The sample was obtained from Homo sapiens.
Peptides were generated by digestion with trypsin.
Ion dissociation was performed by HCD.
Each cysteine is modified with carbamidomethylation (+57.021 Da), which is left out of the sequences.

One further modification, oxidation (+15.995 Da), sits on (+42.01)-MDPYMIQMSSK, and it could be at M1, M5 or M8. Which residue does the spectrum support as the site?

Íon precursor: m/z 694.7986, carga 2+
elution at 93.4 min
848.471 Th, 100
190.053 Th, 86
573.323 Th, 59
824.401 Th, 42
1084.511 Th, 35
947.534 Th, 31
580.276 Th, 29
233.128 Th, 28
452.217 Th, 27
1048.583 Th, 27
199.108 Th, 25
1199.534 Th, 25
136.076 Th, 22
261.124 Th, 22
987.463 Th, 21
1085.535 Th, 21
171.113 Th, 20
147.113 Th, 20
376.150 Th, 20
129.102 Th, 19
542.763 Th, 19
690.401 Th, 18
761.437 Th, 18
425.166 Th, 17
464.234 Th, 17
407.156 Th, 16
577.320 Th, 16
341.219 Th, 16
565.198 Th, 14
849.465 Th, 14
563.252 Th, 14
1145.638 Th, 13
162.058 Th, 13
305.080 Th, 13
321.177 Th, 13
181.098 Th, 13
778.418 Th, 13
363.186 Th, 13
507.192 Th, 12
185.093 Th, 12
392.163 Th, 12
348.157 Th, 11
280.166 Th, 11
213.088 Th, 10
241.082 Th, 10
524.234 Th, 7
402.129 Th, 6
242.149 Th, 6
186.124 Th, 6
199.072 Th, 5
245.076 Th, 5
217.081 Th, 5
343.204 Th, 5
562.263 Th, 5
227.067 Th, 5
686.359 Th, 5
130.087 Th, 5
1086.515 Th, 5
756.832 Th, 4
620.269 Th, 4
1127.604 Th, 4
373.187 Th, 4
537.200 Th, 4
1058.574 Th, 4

Site: M1. Peptide: (+42.01)-M(+15.99)DPYMIQMSSK. M1 accounts for b1 at 190.053, y7 at 824.401 and y9 at 1084.511, which M5 cannot do. Take b1 at 190.053, y7 at 824.401 and y9 at 1084.511: this evidence fits M1 and not M8.

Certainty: secure
Matched peaks:
* 147.113 = y1
* 321.177 = y3
* 452.217 = y4
* 580.276 = y5
* 824.401 = y7
* 987.463 = y8
* 1084.511 = y9
* 542.763 = y9²⁺
* 1199.534 = y10
* 190.053 = b1
* 305.080 = b2
* 402.129 = b3
* 565.198 = b4
* 129.102 = y1-H2O
* 130.087 = y1-NH3
* 562.263 = y5-H2O
* 563.252 = y5-NH3
* 241.082 = b2-CH4SO
* 162.058 = a1
* 537.200 = a4
* 373.187 = int(MIQ)
* 376.150 = int(DPY)
* 392.163 = int(PYM)
* 507.192 = int(DPYM)
* 136.076 = Y immonium